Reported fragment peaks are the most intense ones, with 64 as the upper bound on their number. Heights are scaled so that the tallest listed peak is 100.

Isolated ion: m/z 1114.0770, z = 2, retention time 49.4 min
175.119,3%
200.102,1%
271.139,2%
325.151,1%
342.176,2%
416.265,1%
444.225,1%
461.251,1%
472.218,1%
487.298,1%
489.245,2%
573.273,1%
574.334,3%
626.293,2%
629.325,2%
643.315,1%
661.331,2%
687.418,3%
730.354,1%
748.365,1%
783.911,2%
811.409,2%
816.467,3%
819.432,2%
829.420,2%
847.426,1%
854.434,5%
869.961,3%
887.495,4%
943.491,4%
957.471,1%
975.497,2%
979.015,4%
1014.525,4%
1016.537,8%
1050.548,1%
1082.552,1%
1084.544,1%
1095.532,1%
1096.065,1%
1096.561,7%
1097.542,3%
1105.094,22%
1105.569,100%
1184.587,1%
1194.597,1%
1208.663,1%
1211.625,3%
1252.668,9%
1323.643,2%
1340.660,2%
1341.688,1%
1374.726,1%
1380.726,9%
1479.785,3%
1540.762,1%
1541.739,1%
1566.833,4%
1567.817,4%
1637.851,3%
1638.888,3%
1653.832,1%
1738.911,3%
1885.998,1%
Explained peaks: y1 at 175.119, y3 at 416.265, y4 at 487.298, y5 at 574.334, y6 at 687.418, y7 at 816.467, y8 at 887.495, y9 at 1016.537, y11 at 1252.668, y12 at 1380.726, y13 at 1479.785, y14 at 1566.833, y14++ at 783.911, y15 at 1637.851, y15++ at 819.432, y16 at 1738.911, y16++ at 869.961, y17 at 1885.998, y17++ at 943.491, y18++ at 979.015, y19++ at 1014.525, b2 at 200.102, b3 at 271.139, b4 at 342.176, b5 at 489.245, b7 at 661.331, b8 at 748.365, b9 at 847.426, b10 at 975.497, b12 at 1211.625, b13 at 1340.660, b15 at 1540.762, b16 at 1653.832, b4-NH3 at 325.151, b5-NH3 at 472.218, b6-NH3 at 573.273, b7-H2O at 643.315, b8-H2O at 730.354, b9-H2O at 829.420, b10-H2O at 957.471, b11-NH3 at 1095.532, b12-NH3 at 1194.597, b13-NH3 at 1323.643, a5 at 461.251, p-NH3++ at 1105.569
Best candidate: QAAAFTASVQHVEAELSAQIR 99%
Modified residues: none; Chemical formula: C96H155N29O32; Monoisotopic mass: 2226.1393 Da; Mass error: +0.1 ppm; Intensity explained: 78%; Residues whose order the peaks leave open: Q1-A2, H11-V12, Q19-I20

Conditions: The sample: run type: standard. Fragment ions were generated by HCD. Source: synthetic peptides.